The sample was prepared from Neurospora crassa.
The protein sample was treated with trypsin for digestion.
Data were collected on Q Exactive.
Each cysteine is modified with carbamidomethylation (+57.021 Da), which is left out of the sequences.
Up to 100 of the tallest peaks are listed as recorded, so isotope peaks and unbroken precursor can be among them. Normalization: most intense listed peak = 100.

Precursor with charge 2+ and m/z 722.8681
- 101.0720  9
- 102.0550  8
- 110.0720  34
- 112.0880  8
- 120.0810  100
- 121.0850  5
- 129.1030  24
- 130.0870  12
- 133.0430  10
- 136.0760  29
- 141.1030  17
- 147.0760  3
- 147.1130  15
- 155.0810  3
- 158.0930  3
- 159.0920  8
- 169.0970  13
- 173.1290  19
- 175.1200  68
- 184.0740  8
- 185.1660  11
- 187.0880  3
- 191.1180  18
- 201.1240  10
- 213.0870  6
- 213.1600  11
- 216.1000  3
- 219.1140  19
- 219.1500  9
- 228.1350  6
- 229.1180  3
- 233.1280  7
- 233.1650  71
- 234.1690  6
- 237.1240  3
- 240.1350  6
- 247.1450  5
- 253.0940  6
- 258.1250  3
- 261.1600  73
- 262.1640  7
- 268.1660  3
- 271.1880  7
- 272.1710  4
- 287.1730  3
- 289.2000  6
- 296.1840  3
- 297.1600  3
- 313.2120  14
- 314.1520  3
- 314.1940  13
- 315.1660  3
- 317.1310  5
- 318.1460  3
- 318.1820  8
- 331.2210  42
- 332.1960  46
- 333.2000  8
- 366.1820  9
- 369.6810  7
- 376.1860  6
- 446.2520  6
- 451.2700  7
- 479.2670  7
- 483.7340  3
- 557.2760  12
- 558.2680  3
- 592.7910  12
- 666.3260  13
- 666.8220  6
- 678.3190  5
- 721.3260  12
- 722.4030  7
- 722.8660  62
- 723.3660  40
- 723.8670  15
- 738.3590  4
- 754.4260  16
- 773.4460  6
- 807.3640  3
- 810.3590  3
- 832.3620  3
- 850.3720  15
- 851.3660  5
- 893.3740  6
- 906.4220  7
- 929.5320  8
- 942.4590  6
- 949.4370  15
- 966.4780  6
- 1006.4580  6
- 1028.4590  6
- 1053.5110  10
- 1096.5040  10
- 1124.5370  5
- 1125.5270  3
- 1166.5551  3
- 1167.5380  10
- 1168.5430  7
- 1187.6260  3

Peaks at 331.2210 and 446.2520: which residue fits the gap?
Spacing 115.0310 -> aspartate (D), residue mass 115.0269.

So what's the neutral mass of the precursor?
From (m/z − 1.00728) × 2 we get 1443.722 Da.

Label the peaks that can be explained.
[(175.1200, "y1"), (331.2210, "y2"), (446.2520, "y3"), (738.3590, "y5"), (369.6810, "y5^2"), (966.4780, "y7"), (483.7340, "y7^2"), (557.2760, "y8^2"), (592.7910, "y9^2"), (666.3260, "y10^2"), (261.1600, "b2"), (332.1960, "b3"), (479.2670, "b4"), (158.0930, "y1-17"), (313.2120, "y2-18"), (314.1940, "y2-17"), (558.2680, "y4-17"), (850.3720, "y6-17"), (949.4370, "y7-17"), (1166.5551, "y9-18"), (1167.5380, "y9-17"), (1096.5040, "b9-18"), (233.1650, "a2"), (451.2700, "a4"), (722.8660, "prec^2"), (191.1180, "internal FA-28"), (201.1240, "internal VE-28"), (219.1140, "internal FA"), (219.1500, "internal FV-28"), (229.1180, "internal VE"), (247.1450, "internal FV"), (318.1820, "internal AFV"), (366.1820, "internal FAF"), (376.1860, "internal FVE"), (102.0550, "imm(E)"), (112.0880, "imm(R-17)"), (120.0810, "imm(F)"), (136.0760, "imm(Y)"), (121.0850, "imm(F) M+1"), (234.1690, "a2 M+1"), (262.1640, "b2 M+1"), (333.2000, "b3 M+1"), (666.8220, "y10^2 M+1"), (723.3660, "prec^2 M+1"), (723.8670, "prec^2 M+2"), (1168.5430, "y9-17 M+1")]

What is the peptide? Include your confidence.
LFAFVEYEDRR (very strong, 99%)